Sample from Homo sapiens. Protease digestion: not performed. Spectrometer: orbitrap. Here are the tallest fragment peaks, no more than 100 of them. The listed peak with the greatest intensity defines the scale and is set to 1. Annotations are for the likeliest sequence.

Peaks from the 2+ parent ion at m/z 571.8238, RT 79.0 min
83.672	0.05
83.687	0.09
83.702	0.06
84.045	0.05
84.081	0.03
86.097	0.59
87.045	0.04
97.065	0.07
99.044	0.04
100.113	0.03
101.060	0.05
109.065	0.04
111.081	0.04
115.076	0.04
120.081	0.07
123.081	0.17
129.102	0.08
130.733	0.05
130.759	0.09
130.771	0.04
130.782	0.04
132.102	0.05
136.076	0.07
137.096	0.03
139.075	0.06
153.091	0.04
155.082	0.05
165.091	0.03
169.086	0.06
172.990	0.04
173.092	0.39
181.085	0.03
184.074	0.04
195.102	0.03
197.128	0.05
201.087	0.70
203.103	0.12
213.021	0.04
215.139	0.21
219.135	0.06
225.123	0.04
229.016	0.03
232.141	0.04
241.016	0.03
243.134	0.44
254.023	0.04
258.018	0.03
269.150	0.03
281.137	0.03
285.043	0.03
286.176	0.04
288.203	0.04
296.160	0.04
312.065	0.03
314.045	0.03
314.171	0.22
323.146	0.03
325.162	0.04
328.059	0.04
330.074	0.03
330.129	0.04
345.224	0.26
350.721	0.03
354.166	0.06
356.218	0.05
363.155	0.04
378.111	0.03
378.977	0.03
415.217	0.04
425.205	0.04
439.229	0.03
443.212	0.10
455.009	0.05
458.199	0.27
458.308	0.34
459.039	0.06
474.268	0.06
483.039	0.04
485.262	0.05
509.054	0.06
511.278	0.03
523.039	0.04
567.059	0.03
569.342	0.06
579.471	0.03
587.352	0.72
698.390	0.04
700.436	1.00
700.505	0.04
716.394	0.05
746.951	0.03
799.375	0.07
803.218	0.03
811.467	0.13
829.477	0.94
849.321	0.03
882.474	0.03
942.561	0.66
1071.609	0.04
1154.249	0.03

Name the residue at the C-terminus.
Leucine or isoleucine [L/I].

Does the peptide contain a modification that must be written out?
No, none to report.

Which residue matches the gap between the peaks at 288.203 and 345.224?
Taking the difference yields 57.021, in agreement with glycine (G), residue mass 57.021.

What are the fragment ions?
132.102 = y1, 288.203 = y2, 345.224 = y3, 458.308 = y4, 587.352 = y5, 700.436 = y6, 350.721 = y6^2, 829.477 = y7, 942.561 = y8, 1071.609 = y9, 201.087 = b2, 314.171 = b3, 443.212 = b4, 569.342 = y5-H2O, 811.467 = y7-H2O, 296.160 = b3-H2O, 425.205 = b4-H2O, 173.092 = a2, 286.176 = a3, 415.217 = a4, 215.139 = internal EL-CO, 225.123 = internal EL-H2O, 243.134 = internal EL, 356.218 = internal LEL, 485.262 = internal ELEL, 84.045 = imm. E-H2O, 86.097 = imm. L/I

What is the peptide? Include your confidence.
{"AELELELGRI": "99%"}

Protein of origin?
Plectin (PLEC, Q15149), residues 2079 to 2088.